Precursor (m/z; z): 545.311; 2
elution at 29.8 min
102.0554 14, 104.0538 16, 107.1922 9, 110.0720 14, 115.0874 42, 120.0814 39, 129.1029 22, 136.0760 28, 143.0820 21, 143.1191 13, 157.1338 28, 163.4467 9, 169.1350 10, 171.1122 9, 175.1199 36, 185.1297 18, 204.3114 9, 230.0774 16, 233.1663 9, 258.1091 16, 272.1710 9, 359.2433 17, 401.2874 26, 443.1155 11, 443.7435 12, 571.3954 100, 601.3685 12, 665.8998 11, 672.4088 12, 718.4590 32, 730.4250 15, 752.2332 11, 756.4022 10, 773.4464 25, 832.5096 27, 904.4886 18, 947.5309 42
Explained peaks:
- y1, 175.1199
- y3, 401.2874
- y5, 571.3954
- y6, 718.4590
- y7, 832.5096
- y8, 947.5309
- b2, 143.0820
- b3, 258.1091
- a2, 115.0874
- internal-GI-CO, 143.1191
- internal-GI, 171.1122
- internal-DN, 230.0774
- F immonium, 120.0814
Interpretation: AADNFGILLR (99%)
Modified residues: none | Share of listed intensity explained: 55% | Backbone bonds with an ion: 6 of 9 | Taxon: Acididesulfobacillus acetoxydans | Precursor neutral mass: 1088.607 Da

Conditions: The sample comes from Acididesulfobacillus acetoxydans. The protease here was trypsin. Instrument = Orbitrap Exploris 480; fragmentation = HCD.